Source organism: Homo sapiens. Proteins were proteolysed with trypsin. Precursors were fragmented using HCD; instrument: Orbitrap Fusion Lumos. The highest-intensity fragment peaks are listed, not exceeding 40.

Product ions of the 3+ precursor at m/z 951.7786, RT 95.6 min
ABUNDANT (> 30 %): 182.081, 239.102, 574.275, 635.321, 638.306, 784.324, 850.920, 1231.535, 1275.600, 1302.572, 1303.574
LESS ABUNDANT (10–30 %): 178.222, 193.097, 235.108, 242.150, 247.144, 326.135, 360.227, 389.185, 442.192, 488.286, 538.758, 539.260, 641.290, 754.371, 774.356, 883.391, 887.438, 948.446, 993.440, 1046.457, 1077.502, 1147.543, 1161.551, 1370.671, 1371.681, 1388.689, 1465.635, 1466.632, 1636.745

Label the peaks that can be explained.
182.081 y1 +Y; 239.102 y2 +G; 326.135 y3 +S; 784.324 y7; 883.391 y8 +V; 1046.457 y9 +Y; 1231.535 y11 +GQ; 1302.572 y12 +A; 1465.635 y13 +Y; 247.144 b2 +VF; 360.227 b3 +L; 488.286 b4 +Q; 635.321 b5 +M[Oxidation]; 948.446 b8 +PSE; 1147.543 b10 +QA; 1275.600 b12 +AG; 1388.689 b13 +L; 1370.671 b13-H2O; 235.108 internal YA; 242.150 internal LQ; 389.185 internal LQM[Oxidation]; 442.192 internal PSEQ; 1303.574 y12 13C; 1371.681 b13-H2O 13C; 1466.632 y13 13C

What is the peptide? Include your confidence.
VFLQM[Oxidation]PSEQAAGLYAGQYVHSSFSGY
Match confidence: 98%

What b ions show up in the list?
b2, b3, b4, b5, b8, b10, b12 and b13.

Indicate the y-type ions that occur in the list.
y1, y2, y3, y7, y8, y9, y11, y12 and y13.